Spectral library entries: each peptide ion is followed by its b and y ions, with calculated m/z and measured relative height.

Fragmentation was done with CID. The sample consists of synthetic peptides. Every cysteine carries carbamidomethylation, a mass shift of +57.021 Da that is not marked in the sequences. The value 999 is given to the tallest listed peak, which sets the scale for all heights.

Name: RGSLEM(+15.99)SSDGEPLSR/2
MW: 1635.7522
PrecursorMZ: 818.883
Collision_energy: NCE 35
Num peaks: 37
262.151 7 y2
301.162 7 b3
375.235 5 y3
387.193 3 y7 2+
389.182 6 b7 2+
414.246 10 b4
432.698 3 b8 2+
472.288 406 y4
474.225 8 y9 2+
490.211 4 b9 2+
543.289 98 b5
547.743 2 y10 2+
583.243 12 b11 2+
601.330 10 y5
631.770 9 b12 2+
658.352 999 y6
668.806 1 y12 2+
688.312 15 b13 2+
690.324 24 b6
712.322 6 y13 2+
731.828 22 b14 2+
740.833 6 y14 2+
773.379 79 y7
860.411 20 y8
864.388 10 b8
947.443 27 y9
979.415 678 b9
1036.436 10 b10
1094.478 36 y10
1165.479 312 b11
1223.521 6 y11
1262.532 5 b12
1336.605 5 y12
1375.616 20 b13
1423.637 8 y13
1462.648 22 b14
1480.658 22 y14

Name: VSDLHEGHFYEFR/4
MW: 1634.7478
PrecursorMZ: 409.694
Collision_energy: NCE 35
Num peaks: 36
175.119 47 y1
187.108 293 b2
226.119 10 y3 2+
276.642 168 b5 2+
292.472 45 b8 3+
302.135 271 b3
307.650 40 y4 2+
319.152 3 y7 3+
322.187 525 y2
341.164 79 b6 2+
341.495 79 b9 3+
362.166 27 y8 3+
381.184 999 y5 2+
395.849 241 b10 3+
415.219 49 b4
438.204 773 b8 2+
449.714 182 y6 2+
451.230 536 y3
478.225 566 y7 2+
511.738 240 b9 2+
542.746 716 y8 2+
552.278 21 b5
593.270 36 b10 2+
611.275 552 y9 2+
614.293 421 y4
657.791 16 b11 2+
667.817 330 y10 2+
681.320 2 b6
725.331 37 y11 2+
731.325 5 b12 2+
738.342 5 b7
761.362 200 y5
768.847 3 y12 2+
875.401 13 b8
955.442 9 y7
1084.485 1 y8

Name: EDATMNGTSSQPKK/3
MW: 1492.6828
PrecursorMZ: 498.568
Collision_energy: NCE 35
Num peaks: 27
147.113 3 y1
186.634 9 y3 2+
245.077 10 b2
250.663 5 y4 2+
275.208 4 y2
294.179 6 y5 2+
316.114 2 b3
337.695 39 y6 2+
372.261 68 y3
388.219 21 y7 2+
416.730 164 y8 2+
417.162 277 b4
473.751 999 y9 2+
539.271 746 y10 2+
548.202 3 b5
587.351 10 y5
589.795 478 y11 2+
625.314 160 y12 2+
662.245 10 b6
674.296 23 b13 2+
674.383 23 y6
682.827 3 y13 2+
719.266 1 b7
775.431 2 y7
832.452 2 y8
994.378 1 b10
1122.437 1 b11

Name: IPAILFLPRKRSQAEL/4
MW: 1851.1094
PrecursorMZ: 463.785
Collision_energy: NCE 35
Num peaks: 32
132.102 2 y1
211.144 13 b2
261.145 2 y2
282.181 9 b3
329.861 1 y8 3+
332.182 1 y3
352.190 1 y6 2+
362.212 3 y9 3+
383.922 2 b10 3+
395.265 13 b4
399.907 1 y10 3+
416.238 1 y7 2+
435.955 499 b11 3+
486.624 17 y12 3+
494.288 8 y8 2+
507.652 2 b13 3+
508.349 8 b5
524.319 16 y13 3+
531.331 27 b14 3+
542.815 40 y9 2+
580.349 999 y15 3+
599.357 10 y10 2+
653.430 1 b11 2+
655.418 16 b6
672.891 33 y11 2+
703.373 1 y6
729.433 26 y12 2+
768.502 1 b7
785.975 30 y13 2+
796.493 4 b14 2+
821.494 7 y14 2+
870.020 1 y15 2+

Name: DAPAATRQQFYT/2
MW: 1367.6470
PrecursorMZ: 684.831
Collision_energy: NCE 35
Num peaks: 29
283.129 111 y2
284.124 17 b3
342.177 1 b7 2+
355.161 16 b4
406.206 1 b8 2+
426.198 37 b5
430.197 36 y3
470.236 14 b9 2+
472.235 2 y7 2+
507.754 1 y8 2+
527.246 22 b6
543.272 2 y9 2+
543.770 252 b10 2+
558.256 37 y4
591.799 581 y10 2+
625.302 999 b11 2+
627.317 29 y11 2+
683.347 1 b7
686.314 1 y5
811.406 73 b8
842.416 41 y6
939.464 200 b9
943.463 73 y7
1014.500 35 y8
1085.537 10 y9
1086.533 288 b10
1182.590 7 y10
1249.596 5 b11
1253.627 1 y11